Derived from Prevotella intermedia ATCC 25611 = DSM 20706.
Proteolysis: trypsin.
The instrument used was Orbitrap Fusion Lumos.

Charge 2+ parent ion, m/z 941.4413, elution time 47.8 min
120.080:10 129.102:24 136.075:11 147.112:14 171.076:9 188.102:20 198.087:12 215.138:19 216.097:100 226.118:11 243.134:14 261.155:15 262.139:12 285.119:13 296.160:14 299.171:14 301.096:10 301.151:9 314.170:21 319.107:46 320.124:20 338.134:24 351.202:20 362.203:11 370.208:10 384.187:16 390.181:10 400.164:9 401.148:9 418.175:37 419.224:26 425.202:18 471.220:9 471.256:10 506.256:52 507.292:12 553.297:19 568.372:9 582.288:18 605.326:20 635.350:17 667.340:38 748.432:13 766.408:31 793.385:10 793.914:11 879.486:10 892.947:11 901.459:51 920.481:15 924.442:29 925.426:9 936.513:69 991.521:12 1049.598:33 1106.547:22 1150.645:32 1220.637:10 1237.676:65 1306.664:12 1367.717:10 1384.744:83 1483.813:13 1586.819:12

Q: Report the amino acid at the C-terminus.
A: Residue: lysine (K).

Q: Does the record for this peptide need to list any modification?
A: Yes. What should be reported: oxidation on M4.

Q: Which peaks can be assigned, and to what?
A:
147.112  y1
351.202  y3
507.292  y5
635.350  y7
748.432  y8
920.481  y10
991.521  y11
1106.547  y12
1306.664  y14
243.134  b2
314.170  b3
129.102  y1-H2O
296.160  b3-H2O
215.138  a2
120.080  immonium F

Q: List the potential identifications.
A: EIAM[Oxidation]DSIDAGDIGAGVGFK
Confidence: 90%
Also possible: none